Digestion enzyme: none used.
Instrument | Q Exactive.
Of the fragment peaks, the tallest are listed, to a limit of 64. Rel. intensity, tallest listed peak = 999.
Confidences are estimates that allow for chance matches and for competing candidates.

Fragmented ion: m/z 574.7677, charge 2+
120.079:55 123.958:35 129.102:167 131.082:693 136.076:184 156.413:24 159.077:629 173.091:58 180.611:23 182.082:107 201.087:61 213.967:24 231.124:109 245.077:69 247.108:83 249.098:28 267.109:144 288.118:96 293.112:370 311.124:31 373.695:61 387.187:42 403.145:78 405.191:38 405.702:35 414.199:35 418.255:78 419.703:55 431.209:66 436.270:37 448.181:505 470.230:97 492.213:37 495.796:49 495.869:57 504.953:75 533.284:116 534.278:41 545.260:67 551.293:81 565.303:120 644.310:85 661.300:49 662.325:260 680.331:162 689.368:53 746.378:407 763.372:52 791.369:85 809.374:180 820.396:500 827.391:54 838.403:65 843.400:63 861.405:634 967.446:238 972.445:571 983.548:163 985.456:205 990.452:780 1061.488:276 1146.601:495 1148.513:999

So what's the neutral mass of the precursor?
The expression (m/z − 1.00728) × 2 evaluates to 1147.521 Da.

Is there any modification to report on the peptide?
No reportable modification.

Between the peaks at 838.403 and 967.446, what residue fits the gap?
A gap of 129.043 fits glutamate (E), residue mass 129.043.

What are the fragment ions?
182.082 -> y1 +Y | 311.124 -> y2 +E | 448.181 -> y3 +H | 689.368 -> y5 +LK | 746.378 -> y6 +G | 373.695 -> y6^2 | 861.405 -> y7 +D | 431.209 -> y7^2 | 990.452 -> y8 +E | 1061.488 -> y9 +A | 159.077 -> b2 +SA | 288.118 -> b3 +E | 403.145 -> b4 +D | 838.403 -> b8 | 419.703 -> b8^2 | 967.446 -> b9 +E | 293.112 -> y2-H2O | 843.400 -> y7-H2O | 972.445 -> y8-H2O | 820.396 -> b8-H2O | 131.082 -> a2 | 1148.513 -> precursor | 173.091 -> internal AE-CO | 201.087 -> internal AE | 245.077 -> internal ED | 249.098 -> internal HE-H2O | 267.109 -> internal HE | 136.076 -> immonium Y

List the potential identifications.
SAEDGLKHEY, 99%

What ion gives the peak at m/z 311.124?
The ion y2 accounts for m/z 311.124: the last 2 residues (EY), charge 1+.

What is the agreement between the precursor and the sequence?
Error in ppm: +5.5 (calculated m/z 574.7646).

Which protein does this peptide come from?
Cyclin-dependent kinase 11A (CDK11A, Q9UQ88), residues 701 to 710; it is shared, with other genes numbering 1.